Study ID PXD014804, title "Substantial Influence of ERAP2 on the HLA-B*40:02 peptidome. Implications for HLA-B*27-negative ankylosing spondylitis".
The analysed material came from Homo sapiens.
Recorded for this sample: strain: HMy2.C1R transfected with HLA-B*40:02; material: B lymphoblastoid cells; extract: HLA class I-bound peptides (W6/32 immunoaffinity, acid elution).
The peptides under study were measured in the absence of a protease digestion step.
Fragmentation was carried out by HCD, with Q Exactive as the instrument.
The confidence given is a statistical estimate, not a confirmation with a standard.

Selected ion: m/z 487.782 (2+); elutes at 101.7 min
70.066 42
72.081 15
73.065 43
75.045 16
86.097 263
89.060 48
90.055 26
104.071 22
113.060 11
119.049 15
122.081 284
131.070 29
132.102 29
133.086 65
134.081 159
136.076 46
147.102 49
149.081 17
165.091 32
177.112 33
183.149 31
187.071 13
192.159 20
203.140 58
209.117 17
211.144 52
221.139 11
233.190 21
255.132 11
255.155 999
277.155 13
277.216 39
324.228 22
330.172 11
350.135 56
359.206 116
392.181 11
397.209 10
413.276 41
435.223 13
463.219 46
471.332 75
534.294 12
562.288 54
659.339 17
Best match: ADYLVPILA 99%
Modifications: none | Molecular formula: C47H75N9O13 | Explained intensity: 24% | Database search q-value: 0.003 | Source protein: ADP-ribosylation factor-like protein 6-interacting protein 1 (ARL6IP1, Q15041) | Residues: 80-88 | Organism: Homo sapiens | Order taken from the database: A1-D2
Fragment ions: 86.097 [L/I immonium], 203.140 [y2], 350.135 [b3], 562.288 [b5], 136.076 [Y immonium], 463.219 [b4], 70.066 [P immonium], 413.276 [y4], 90.055 [y1], 324.228 [internal PIL], 659.339 [b6], 72.081 [V immonium], 435.223 [a4], 187.071 [b2], 534.294 [a5], 392.181 [internal DYL]